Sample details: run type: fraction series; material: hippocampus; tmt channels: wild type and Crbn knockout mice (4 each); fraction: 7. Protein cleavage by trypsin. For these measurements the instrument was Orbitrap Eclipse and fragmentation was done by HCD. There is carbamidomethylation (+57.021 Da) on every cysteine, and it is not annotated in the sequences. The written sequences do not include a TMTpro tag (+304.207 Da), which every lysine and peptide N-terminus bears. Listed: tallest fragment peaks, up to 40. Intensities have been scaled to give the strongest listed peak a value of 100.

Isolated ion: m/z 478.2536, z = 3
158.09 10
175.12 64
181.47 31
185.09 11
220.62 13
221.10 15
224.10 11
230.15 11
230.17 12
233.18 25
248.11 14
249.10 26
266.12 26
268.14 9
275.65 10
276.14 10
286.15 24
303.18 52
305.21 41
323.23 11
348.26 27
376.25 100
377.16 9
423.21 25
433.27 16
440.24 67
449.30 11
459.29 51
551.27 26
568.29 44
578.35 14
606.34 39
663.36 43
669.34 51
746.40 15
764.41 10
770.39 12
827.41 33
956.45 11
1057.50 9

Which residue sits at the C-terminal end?
Arginine, R.

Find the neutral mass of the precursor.
Using (m/z − 1.00728) × 3, the mass is 1431.739 Da.

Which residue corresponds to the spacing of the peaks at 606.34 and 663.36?
The match is glycine (G): gap 57.02, residue mass 57.02.

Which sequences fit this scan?
  ATEGTTQHQR (99%)

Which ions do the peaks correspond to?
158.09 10 y1-NH3
175.12 64 y1
181.47 31 ?
185.09 11 ?
220.62 13 y3²⁺
221.10 15 ?
224.10 11 ?
230.15 11 ?
230.17 12 ?
233.18 25 ?
248.11 14 ?
249.10 26 ?
266.12 26 internal-QH
268.14 9 ?
275.65 10 ?
276.14 10 y4-NH3²⁺
286.15 24 y2-NH3
303.18 52 y2
305.21 41 whole tag
323.23 11 ?
348.26 27 a1
376.25 100 b1
377.16 9 ?
423.21 25 y3-NH3
433.27 16 ?
440.24 67 y3
449.30 11 a2
459.29 51 b2-H2O
551.27 26 y4-NH3
568.29 44 y4
578.35 14 a3
606.34 39 b3
663.36 43 b4
669.34 51 y5
746.40 15 b5-H2O
764.41 10 b5
770.39 12 y6
827.41 33 y7
956.45 11 y8
1057.50 9 y9

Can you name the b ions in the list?
b1, b3, b4 and b5.

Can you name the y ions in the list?
y1, y2, y3, y4, y5, y6, y7, y8 and y9.

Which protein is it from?
DNA-directed RNA polymerase, mitochondrial (Polrmt, Q8BKF1, Mus musculus), residues 644 to 653.

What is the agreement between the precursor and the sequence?
We calculate m/z 478.2536, so the error is -0.1 ppm.